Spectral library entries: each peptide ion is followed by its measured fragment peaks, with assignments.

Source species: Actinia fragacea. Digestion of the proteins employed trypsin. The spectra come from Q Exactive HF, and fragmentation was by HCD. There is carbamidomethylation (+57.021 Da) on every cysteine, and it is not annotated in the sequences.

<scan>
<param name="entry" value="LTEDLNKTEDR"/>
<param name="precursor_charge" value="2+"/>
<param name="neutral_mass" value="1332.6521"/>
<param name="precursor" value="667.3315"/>
<mz_array>610.791 1119.525 762.372 175.119 990.484 520.236 187.144 560.267 875.456 215.139 290.146 648.331 459.208 346.124 197.129 970.457 658.824 495.746 658.328 133.043 848.427 129.102 1220.567 551.264 438.232 745.345 615.783 485.733 142.123 969.454 419.188 102.055 210.237 345.086 226.119 602.281 544.298 231.098 326.171 169.134 141.102 1159.545 140.047 210.250 152.107 530.250 110.072 601.785 1101.511 136.076 858.427 203.103 101.071 649.326 744.347 147.113 312.177 155.082 485.231 556.741 243.146 301.150 973.454 343.162</mz_array>
<intensity_array>1.00 0.73 0.69 0.60 0.51 0.50 0.50 0.50 0.40 0.40 0.35 0.33 0.32 0.30 0.30 0.29 0.29 0.28 0.27 0.26 0.25 0.23 0.20 0.18 0.17 0.15 0.15 0.14 0.14 0.13 0.12 0.12 0.12 0.11 0.11 0.11 0.11 0.10 0.10 0.09 0.09 0.09 0.09 0.09 0.09 0.09 0.09 0.08 0.08 0.08 0.08 0.08 0.07 0.07 0.07 0.07 0.07 0.07 0.07 0.07 0.06 0.06 0.06 0.06</intensity_array>
<ion>"y10++" "y9" "y6" "y1" "y8" "y4" "a2" "y9++" "y7" "b2" "y2" "y5" "b4" "TED internal" "b2-H2O" "" "p-NH3++" "y8++" "p-H2O++" "" "" "" "y10" "y9-H2O++" "y7++" "y6-NH3" "" "" "" "" "y3" "immonium E" "" "" "" "y10-NH3++" "" "TE internal" "b3-H2O" "" "" "b10" "" "" "" "" "" "y10-H2O++" "y9-H2O" "" "y7-NH3" "TE-CO internal" "" "" "" "" "" "" "" "" "NK internal" "" "y8-NH3" "DLN internal"</ion>
</scan>
Match confidence: 99%

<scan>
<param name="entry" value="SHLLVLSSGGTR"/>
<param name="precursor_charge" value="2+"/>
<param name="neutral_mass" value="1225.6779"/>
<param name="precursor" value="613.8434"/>
<mz_array>225.097 889.505 338.181 1002.589 776.422 677.354 564.271 451.264 197.102 208.071 550.332 744.357 175.118 272.170 110.071 477.239 129.102 320.171 587.318 570.327 213.122 147.112 195.087 251.149 207.087 301.185 166.060 392.227 156.076 136.075 120.080 800.422 585.357 167.092 201.122 210.560 390.207 155.081 195.112 1015.461 111.396 179.092 173.128 185.164 243.132 223.154 522.336 353.217 423.269 244.165 215.138 373.180 227.174 325.222 159.091 663.415 1132.480 133.042 482.257 101.071 660.325 385.254 130.086 371.226</mz_array>
<intensity_array>1.00 0.70 0.67 0.62 0.47 0.42 0.20 0.19 0.11 0.11 0.09 0.09 0.08 0.08 0.08 0.07 0.06 0.06 0.06 0.05 0.05 0.05 0.05 0.05 0.04 0.04 0.04 0.04 0.04 0.04 0.04 0.03 0.03 0.03 0.03 0.03 0.03 0.03 0.03 0.03 0.03 0.03 0.03 0.03 0.02 0.02 0.02 0.02 0.02 0.02 0.02 0.02 0.02 0.02 0.02 0.02 0.02 0.02 0.02 0.02 0.02 0.02 0.02 0.02</intensity_array>
<ion>"b2" "y9" "b3" "y10" "y8" "y7" "y6" "b4" "a2" "" "b5" "" "y1" "" "immonium H" "y5" "" "b3-H2O" "" "y11++" "" "" "" "HL internal" "b2-H2O" "" "" "" "" "" "" "" "" "" "LS internal" "" "y4" "" "" "" "" "" "LS-CO internal" "" "" "HL-CO internal" "a5" "" "a4" "" "" "y4-NH3" "LL internal" "" "" "b6" "" "" "" "" "y7-NH3" "" "" ""</ion>
</scan>
Match confidence: 99%

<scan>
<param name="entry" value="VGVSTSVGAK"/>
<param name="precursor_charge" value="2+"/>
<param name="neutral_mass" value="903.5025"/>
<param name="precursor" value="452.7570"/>
<mz_array>649.348 805.436 129.102 157.096 147.112 275.170 748.414 562.315 218.149 130.086 461.269 374.237 175.118 260.195 185.164 297.118 235.106 691.358 186.086 258.107 211.143 120.080 631.338 244.128 187.107 102.055 207.111 258.144 110.071 159.112 189.086 591.315 613.326 169.060 256.164 787.428 171.075 129.065 101.071 391.234 136.075 414.196 596.300 143.117 200.138 325.185 241.081 240.097 485.231 338.180 270.143 769.410 261.154 389.237 306.143 201.122 141.065 276.154 217.081 409.133 243.133 573.302 426.159 213.159</mz_array>
<intensity_array>1.00 0.89 0.47 0.37 0.32 0.31 0.27 0.24 0.19 0.16 0.15 0.15 0.11 0.11 0.10 0.10 0.10 0.08 0.07 0.07 0.07 0.06 0.06 0.06 0.06 0.06 0.06 0.06 0.06 0.06 0.06 0.06 0.06 0.06 0.05 0.05 0.05 0.05 0.05 0.05 0.05 0.05 0.04 0.04 0.04 0.04 0.04 0.04 0.04 0.04 0.03 0.03 0.03 0.03 0.03 0.03 0.03 0.03 0.03 0.03 0.03 0.03 0.03 0.03</intensity_array>
<ion>"y7" "y9" "a2" "b2" "y1" "y3" "y8" "y6" "y2" "y1-NH3" "y5" "y4" "" "" "" "" "" "" "" "" "" "" "y7-H2O" "GVS internal" "VS internal" "" "" "y3-NH3" "" "VS-CO internal" "ST internal" "" "" "" "b3" "y9-H2O" "ST-H2O internal" "GA internal" "GA-CO internal" "" "" "" "" "" "y2-H2O" "b4-H2O" "" "" "" "" "" "" "" "" "" "y2-NH3" "" "" "" "" "" "" "" ""</ion>
</scan>
Match confidence: 99%